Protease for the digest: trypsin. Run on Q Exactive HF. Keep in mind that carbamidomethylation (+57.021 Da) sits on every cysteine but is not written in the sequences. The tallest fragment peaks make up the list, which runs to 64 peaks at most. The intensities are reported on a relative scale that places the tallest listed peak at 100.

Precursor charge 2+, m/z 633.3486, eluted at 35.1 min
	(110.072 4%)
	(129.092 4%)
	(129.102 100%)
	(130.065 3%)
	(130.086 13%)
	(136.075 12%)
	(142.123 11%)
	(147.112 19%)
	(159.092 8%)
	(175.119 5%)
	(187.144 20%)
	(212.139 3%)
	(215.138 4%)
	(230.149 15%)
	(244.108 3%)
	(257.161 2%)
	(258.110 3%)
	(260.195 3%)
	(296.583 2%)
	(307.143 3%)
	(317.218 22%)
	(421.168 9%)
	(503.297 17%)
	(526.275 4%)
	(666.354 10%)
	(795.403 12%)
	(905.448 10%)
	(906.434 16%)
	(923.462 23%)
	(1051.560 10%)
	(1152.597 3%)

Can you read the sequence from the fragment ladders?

Neutral mass 1264.683 Da (precursor m/z 633.3486, 2+).

The y series is read from the C-terminus and starts from water plus a proton (19.018):
y1 147.112: +128.094 = K
y2 260.195: +113.083 = L/I
y3 317.218: +57.023 = G
y4 503.297: +186.079 = W
y5 666.354: +163.057 = Y
y6 795.403: +129.049 = E
y7 923.462: +128.059 = Q
y8 1051.560: +128.098 = K
y9 1152.597: +101.037 = T
The last y ion falls 113.09 short of MH+, which corresponds to L/I

This spectrum was matched to ITKQEYWGLK, which has a computed mass of 1264.682 Da. The ladders do not distinguish L from I.

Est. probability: 99%
Peak annotations:
129.102 → y1-18
130.086 → y1-17
136.075 → immonium Y
147.112 → y1
159.092 → immonium W
187.144 → a2
212.139 → internal TK-18
215.138 → b2
230.149 → internal TK
244.108 → internal WG
257.161 → internal KQ
258.110 → internal QE
260.195 → y2
317.218 → y3
421.168 → internal QEY
503.297 → y4
526.275 → y8^2
666.354 → y5
795.403 → y6
905.448 → y7-18
906.434 → y7-17
923.462 → y7
1051.560 → y8
1152.597 → y9